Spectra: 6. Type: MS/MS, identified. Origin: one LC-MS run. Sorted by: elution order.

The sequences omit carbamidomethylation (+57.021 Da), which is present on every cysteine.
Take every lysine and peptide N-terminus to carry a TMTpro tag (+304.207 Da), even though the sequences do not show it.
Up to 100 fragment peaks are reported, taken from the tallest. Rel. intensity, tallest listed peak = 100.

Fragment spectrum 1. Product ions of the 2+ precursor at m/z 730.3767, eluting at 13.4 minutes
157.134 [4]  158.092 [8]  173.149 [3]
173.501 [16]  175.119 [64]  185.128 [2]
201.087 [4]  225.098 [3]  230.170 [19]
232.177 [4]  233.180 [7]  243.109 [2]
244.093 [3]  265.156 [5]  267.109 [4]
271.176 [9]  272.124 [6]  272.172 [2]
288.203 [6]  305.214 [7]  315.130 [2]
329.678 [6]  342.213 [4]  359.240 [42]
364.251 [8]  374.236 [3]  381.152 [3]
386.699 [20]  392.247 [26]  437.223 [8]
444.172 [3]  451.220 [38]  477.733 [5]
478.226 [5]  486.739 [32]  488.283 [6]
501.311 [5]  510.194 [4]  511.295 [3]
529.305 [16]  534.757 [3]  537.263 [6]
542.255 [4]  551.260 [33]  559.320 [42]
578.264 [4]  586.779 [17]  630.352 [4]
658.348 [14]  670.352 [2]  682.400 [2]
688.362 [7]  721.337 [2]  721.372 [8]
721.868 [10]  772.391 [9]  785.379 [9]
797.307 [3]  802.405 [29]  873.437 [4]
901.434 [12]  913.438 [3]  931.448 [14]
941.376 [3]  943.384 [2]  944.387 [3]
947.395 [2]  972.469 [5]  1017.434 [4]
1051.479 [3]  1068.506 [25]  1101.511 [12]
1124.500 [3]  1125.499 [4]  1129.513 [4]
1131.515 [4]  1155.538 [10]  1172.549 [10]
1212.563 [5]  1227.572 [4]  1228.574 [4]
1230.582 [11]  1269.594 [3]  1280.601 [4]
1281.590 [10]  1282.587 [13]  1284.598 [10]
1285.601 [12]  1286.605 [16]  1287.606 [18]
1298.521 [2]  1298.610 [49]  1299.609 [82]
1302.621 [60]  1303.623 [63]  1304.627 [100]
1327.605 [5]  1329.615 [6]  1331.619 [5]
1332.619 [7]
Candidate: SHENEAEALR
How sure: very strong
PTMs: only the fixed ones
Formula: C54[13C]7H99N17[15N]2O22
Intensity explained: 49%
Cleavages seen: 9 of 9
Protein match: Unconventional myosin-Va (Myo5a, Q9QYF3)
Residues: 1332-1341
Protein's organism: Rattus norvegicus
Interpreted peaks: 175.119 = y1, 359.240 = y3, 559.320 = y5, 451.220 = b5^2+, 551.260 = b7^2+, 486.739 = b6^2+, 802.405 = y7, 392.247 = b1, 1068.506 = y9, 586.779 = b8^2+, 529.305 = b2, 658.348 = b3, 931.448 = y8, 1101.511 = b7, 901.434 = b5, 1172.549 = b8, 721.868 = parent-NH3^2+, 772.391 = b4, 785.379 = y7-NH3, 271.176 = y2-NH3, 158.092 = y1-NH3, 721.372 = parent-H2O^2+, 364.251 = a1, 305.214 = whole tag, 688.362 = y6, 488.283 = y4, 272.124 = int(AEA), 288.203 = y2, 501.311 = a2, 478.226 = b6-NH3^2+, 477.733 = b6-H2O^2+, 972.469 = b6, 201.087 = int(EA), 267.109 = int(HE), 630.352 = a3, 510.194 = int(HENE), 157.134 = int(AL-CO), 542.255 = b7-H2O^2+, 342.213 = y3-NH3, 578.264 = b8-NH3^2+, 873.437 = a5, 1051.479 = y9-NH3, 913.438 = y8-H2O, 244.093 = int(EN), 534.757 = y9^2+, 444.172 = int(ENEA), 511.295 = b2-H2O, 381.152 = int(HEN), 315.130 = int(NEA), 670.352 = y6-H2O, 185.128 = int(AL)

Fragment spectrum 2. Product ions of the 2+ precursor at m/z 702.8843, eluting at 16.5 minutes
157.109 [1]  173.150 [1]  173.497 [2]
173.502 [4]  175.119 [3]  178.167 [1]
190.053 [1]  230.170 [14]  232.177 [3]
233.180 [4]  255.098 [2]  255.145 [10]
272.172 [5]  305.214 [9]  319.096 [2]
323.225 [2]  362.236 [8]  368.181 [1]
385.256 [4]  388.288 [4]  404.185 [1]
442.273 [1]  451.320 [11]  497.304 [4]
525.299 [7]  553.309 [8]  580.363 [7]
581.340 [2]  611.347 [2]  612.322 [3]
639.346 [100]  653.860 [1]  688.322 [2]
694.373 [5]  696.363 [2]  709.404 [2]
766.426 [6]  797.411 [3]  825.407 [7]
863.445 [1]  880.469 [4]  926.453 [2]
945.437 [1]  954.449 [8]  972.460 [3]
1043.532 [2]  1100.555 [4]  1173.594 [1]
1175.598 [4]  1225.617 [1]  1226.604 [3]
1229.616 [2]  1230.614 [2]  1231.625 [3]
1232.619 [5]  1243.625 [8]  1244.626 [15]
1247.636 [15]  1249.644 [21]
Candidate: GYNGEEK
How sure: very strong
PTMs: only the fixed ones
Formula: C49[13C]14H99N11[15N]4O20
Intensity explained: 52%
Cleavages seen: 6 of 6
Protein match: Tyrosine-protein phosphatase non-receptor type 5 (Ptpn5, P35234)
Residues: 165-171
Protein's organism: Rattus norvegicus
Interpreted peaks: 639.346 = b3, 451.320 = y1, 305.214 = whole tag, 362.236 = b1, 954.449 = b6, 825.407 = b5, 580.363 = y2, 525.299 = b2, 766.426 = y4, 694.373 = parent-NH3^2+, 880.469 = y5, 497.304 = a2, 797.411 = a5, 1043.532 = y6, 926.453 = a6, 709.404 = y3, 696.363 = b4, 611.347 = a3, 863.445 = y5-NH3

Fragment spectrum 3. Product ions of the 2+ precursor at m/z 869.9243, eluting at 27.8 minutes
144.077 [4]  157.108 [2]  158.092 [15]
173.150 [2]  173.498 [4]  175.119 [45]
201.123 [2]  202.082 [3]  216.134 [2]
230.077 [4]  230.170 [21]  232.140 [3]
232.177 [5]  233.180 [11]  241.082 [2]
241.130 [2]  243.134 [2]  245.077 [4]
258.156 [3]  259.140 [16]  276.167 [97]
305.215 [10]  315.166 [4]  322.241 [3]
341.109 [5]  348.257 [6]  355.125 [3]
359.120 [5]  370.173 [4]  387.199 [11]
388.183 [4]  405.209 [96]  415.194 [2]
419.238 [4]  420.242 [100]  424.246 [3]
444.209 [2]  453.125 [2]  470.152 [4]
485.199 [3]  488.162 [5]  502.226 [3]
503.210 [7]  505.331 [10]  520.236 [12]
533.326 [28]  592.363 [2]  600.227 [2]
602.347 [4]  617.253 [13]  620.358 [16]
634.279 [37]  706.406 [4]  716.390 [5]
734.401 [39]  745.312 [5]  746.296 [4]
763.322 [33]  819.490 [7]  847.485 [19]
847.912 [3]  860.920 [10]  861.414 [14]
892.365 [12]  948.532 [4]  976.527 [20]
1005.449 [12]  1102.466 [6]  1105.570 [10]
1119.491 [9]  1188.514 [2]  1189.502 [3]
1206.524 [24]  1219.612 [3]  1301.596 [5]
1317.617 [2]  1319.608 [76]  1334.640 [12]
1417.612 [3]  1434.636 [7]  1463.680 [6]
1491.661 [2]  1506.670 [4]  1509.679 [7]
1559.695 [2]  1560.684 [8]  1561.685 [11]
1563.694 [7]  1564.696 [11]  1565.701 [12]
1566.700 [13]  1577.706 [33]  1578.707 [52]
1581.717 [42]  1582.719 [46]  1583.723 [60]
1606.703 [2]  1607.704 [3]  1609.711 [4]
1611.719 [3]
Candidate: DISNLEENDETR
How sure: very strong
PTMs: only the fixed ones
Formula: C64[13C]7H116N18[15N]2O30
Intensity explained: 68%
Cleavages seen: 11 of 11
Protein match: Sodium-dependent neutral amino acid transporter SLC6A17 (Slc6a17, P31662)
Residues: 663-674
Protein's organism: Rattus norvegicus
Interpreted peaks: 420.242 = b1, 276.167 = y2, 405.209 = y3, 1319.608 = y11, 175.119 = y1, 734.401 = b4, 634.279 = y5, 763.322 = y6, 533.326 = b2, 1206.524 = y10, 976.527 = b6, 847.485 = b5, 620.358 = b3, 259.140 = y2-NH3, 158.092 = y1-NH3, 861.414 = parent-NH3^2+, 617.253 = y5-NH3, 892.365 = y7, 520.236 = y4, 1334.640 = b9, 1005.449 = y8, 387.199 = y3-H2O, 505.331 = a2, 860.920 = parent-H2O^2+, 1105.570 = b7, 305.215 = whole tag, 1119.491 = y9, 503.210 = y4-NH3, 819.490 = a5, 1102.466 = y9-NH3, 1463.680 = b10, 716.390 = b4-H2O, 745.312 = y6-H2O, 359.120 = int(END), 488.162 = int(EEND), 1301.596 = y11-H2O, 341.109 = int(END-H2O), 706.406 = a4, 388.183 = y3-NH3, 315.166 = int(ISN), 230.077 = int(ND), 948.532 = a6, 746.296 = y6-NH3, 245.077 = int(DE), 602.347 = b3-H2O, 1219.612 = b8, 202.082 = int(SN), 502.226 = y4-H2O, 1189.502 = y10-NH3, 258.156 = y2-H2O, 157.108 = y1-H2O, 243.134 = int(LE), 444.209 = int(SNLE), 592.363 = a3, 1317.617 = b9-NH3, 1188.514 = y10-H2O, 201.123 = int(IS)

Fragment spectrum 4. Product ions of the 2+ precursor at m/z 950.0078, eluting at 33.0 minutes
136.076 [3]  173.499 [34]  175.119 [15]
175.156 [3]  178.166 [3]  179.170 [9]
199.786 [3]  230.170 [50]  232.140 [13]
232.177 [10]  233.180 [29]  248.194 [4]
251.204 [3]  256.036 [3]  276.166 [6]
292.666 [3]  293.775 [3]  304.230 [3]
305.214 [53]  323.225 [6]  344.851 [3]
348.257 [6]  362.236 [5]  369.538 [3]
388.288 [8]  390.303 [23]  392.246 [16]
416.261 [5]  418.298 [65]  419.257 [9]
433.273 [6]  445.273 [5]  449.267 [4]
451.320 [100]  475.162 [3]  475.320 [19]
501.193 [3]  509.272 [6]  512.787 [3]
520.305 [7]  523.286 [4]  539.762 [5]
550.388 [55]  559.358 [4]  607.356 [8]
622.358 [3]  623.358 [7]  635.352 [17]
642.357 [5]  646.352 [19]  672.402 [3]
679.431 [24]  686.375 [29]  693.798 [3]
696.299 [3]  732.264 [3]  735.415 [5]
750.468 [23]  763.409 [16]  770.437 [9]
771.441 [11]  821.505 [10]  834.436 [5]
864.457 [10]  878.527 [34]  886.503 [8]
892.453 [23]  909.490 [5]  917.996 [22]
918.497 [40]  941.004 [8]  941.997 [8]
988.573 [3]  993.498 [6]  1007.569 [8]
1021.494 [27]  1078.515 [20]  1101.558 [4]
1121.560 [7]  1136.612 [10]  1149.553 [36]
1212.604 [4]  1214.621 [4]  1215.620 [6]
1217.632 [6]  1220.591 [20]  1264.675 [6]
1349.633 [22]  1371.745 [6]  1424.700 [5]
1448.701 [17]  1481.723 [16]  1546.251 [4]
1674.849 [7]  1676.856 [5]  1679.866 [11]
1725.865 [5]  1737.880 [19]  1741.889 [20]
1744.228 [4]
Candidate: LGCQEEGAAEVK
How sure: very strong
PTMs: only the fixed ones
Formula: C68[13C]14H137N17[15N]4O27S
Intensity explained: 54%
Cleavages seen: 11 of 11
Protein match: G protein-coupled receptor kinase 5 (Grk5, Q62833)
Residues: 432-443
Protein's organism: Rattus norvegicus
Interpreted peaks: 451.320 = y1, 418.298 = b1, 550.388 = y2, 305.214 = whole tag, 1149.553 = b8, 878.527 = y6, 1021.494 = b6, 679.431 = y3, 750.468 = y4, 892.453 = b5, 390.303 = a1, 1349.633 = b10, 1220.591 = b9, 1078.515 = b7, 475.320 = b2, 635.352 = b3, 1448.701 = b11, 1481.723 = y11, 763.409 = b4, 821.505 = y5, 1136.612 = y8, 864.457 = a5, 1007.569 = y7, 941.004 = parent-H2O^2+, 607.356 = a3, 1121.560 = a8, 1264.675 = y9, 993.498 = a6, 1424.700 = y10, 735.415 = a4, 475.162 = int(GCQE)

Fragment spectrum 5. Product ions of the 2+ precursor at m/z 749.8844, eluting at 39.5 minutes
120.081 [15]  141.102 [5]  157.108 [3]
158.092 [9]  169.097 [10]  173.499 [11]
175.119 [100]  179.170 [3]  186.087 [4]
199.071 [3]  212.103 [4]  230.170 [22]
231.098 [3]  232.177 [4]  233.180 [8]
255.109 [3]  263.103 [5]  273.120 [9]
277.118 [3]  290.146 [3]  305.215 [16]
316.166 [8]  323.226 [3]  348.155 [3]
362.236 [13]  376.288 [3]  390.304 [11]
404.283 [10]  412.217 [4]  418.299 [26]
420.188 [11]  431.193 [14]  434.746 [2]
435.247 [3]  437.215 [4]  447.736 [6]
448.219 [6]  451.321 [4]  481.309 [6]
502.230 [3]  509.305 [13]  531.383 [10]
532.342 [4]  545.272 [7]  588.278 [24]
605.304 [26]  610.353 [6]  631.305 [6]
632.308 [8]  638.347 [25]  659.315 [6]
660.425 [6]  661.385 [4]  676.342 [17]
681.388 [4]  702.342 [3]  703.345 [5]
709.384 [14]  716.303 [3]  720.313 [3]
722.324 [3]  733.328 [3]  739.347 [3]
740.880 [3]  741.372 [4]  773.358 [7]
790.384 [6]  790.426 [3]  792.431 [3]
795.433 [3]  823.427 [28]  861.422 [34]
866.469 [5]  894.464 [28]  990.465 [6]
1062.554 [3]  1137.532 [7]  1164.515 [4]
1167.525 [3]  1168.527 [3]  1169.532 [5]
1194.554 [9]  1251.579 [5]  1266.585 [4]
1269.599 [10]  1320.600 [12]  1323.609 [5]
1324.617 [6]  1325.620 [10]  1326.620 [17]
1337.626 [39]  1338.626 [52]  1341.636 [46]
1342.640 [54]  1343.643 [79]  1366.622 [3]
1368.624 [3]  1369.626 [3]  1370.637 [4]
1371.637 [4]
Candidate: GFEANAPAFDR
How sure: very strong
PTMs: only the fixed ones
Formula: C61[13C]7H100N16[15N]2O20
Intensity explained: 44%
Cleavages seen: 9 of 10
Protein match: Synaptojanin-1 (Synj1, Q62910)
Residues: 274-284
Protein's organism: Rattus norvegicus
Interpreted peaks: 175.119 = y1, 861.422 = y8, 823.427 = b5, 894.464 = b6, 605.304 = y5, 638.347 = b3, 588.278 = y5-NH3, 676.342 = y6, 305.215 = whole tag, 120.081 = immonium F, 709.384 = b4, 431.193 = int(PAFD), 362.236 = b1, 509.305 = b2, 420.188 = y3-NH3, 273.120 = y2-NH3, 158.092 = y1-NH3, 316.166 = int(PAF), 773.358 = y7-NH3, 1137.532 = y10, 790.384 = y7, 481.309 = a2, 990.465 = y9, 659.315 = y6-NH3, 610.353 = a3, 866.469 = a6, 437.215 = y3, 681.388 = a4, 741.372 = parent-NH3^2+, 157.108 = y1-H2O, 290.146 = y2, 740.880 = parent-H2O^2+, 1062.554 = b8, 348.155 = int(FEA), 795.433 = a5

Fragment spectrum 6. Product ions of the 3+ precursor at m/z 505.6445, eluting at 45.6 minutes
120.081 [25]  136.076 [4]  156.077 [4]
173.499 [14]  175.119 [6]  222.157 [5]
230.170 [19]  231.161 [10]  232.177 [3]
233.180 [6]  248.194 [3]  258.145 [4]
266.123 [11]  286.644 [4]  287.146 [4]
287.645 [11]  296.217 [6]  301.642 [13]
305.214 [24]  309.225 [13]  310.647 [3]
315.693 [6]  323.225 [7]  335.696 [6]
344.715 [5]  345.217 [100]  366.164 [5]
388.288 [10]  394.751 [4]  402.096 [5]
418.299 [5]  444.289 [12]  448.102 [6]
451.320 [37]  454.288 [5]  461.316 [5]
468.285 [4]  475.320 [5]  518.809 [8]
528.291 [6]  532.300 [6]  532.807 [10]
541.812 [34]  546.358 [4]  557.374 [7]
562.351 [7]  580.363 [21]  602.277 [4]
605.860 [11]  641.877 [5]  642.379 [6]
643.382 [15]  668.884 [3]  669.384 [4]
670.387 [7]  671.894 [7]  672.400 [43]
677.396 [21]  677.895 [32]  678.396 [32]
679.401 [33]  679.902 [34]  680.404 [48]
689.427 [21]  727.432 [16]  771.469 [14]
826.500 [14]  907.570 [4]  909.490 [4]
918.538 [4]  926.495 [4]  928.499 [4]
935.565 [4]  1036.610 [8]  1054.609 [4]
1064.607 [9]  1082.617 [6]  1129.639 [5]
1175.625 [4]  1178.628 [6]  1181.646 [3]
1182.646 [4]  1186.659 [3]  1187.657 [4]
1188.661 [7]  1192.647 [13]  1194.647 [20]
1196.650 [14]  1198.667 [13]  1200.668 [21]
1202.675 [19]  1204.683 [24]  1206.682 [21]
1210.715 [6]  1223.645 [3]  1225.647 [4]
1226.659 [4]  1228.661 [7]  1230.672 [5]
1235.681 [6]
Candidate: RLDVFEK
How sure: very strong
PTMs: only the fixed ones
Formula: C57[13C]14H117N13[15N]4O18
Intensity explained: 35%
Cleavages seen: 5 of 6
Protein match: 26S proteasome non-ATPase regulatory subunit 1 (Psmd1, O88761)
Residues: 159-165
Protein's organism: Rattus norvegicus
Interpreted peaks: 345.217 = b3^2+, 672.400 = b3-NH3, 451.320 = y1, 120.081 = immonium F, 305.214 = whole tag, 580.363 = y2, 689.427 = b3, 727.432 = y3, 826.500 = y4, 771.469 = b4-NH3, 231.161 = b1^2+, 532.807 = b6^2+, 1064.607 = b6, 518.809 = y6-H2O^2+, 1036.610 = y6-H2O, 562.351 = y2-H2O, 557.374 = b2-NH3, 461.316 = b1, 468.285 = b5^2+, 1054.609 = y6, 394.751 = b4^2+, 918.538 = b5-NH3, 907.570 = a5, 935.565 = b5

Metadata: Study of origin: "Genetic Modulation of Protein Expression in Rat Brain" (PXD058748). The sample is from Rattus norvegicus. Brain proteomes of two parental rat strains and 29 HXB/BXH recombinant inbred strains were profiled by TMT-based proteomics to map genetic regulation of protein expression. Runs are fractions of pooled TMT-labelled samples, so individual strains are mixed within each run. Experimental condition: material: whole brain. Digestion of the proteins employed trypsin. Spectra were recorded on Orbitrap Fusion using HCD fragmentation.